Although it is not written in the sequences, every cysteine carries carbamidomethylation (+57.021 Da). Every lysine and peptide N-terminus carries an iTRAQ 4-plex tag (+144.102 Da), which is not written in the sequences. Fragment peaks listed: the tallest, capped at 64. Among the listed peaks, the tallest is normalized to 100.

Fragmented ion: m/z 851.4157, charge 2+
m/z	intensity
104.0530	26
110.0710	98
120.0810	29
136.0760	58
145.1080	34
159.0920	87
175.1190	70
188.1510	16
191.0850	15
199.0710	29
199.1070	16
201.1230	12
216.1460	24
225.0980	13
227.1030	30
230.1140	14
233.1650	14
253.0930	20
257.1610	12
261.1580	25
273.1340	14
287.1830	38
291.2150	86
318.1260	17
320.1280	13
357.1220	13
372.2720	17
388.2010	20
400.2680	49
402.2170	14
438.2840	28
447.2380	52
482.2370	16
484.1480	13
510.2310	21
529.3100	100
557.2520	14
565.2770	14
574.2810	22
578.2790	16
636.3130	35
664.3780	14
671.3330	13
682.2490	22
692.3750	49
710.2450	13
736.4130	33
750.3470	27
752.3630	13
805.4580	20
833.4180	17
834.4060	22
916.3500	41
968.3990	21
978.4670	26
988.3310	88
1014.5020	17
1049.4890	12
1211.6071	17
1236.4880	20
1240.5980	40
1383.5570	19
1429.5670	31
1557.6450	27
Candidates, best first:
1. AALEYLGSFDHYAT (prob. 0.98)
Modified residues: only the fixed ones
Molecular formula: C76[13C]3H112N17[15N]O24
Calculated mass: 1700.8168 Da
Error: +0.0 ppm
Explained intensity: 30%
Bond coverage: 7 of 13
Stretches of unproven order: G7-D10, H11-T14
Labelled peaks:
* 216.1460 = b(1)
* 287.1830 = b(2)
* 400.2680 = b(3)
* 529.3100 = b(4)
* 692.3750 = b(5)
* 805.4580 = b(6)
* 1211.6071 = b(10)
* 188.1510 = a(1)
* 372.2720 = a(3)
* 664.3780 = a(5)
* 110.0710 = imm. H
* 120.0810 = imm. F
* 136.0760 = imm. Y
* 145.1080 = cleaved tag

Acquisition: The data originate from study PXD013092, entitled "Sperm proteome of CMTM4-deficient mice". The sample was prepared from Mus musculus. Sample conditions: material: sperm; itraq mix: Cmtm4 knockout and wild type. Proteolysis was carried out with trypsin. Run on Q Exactive.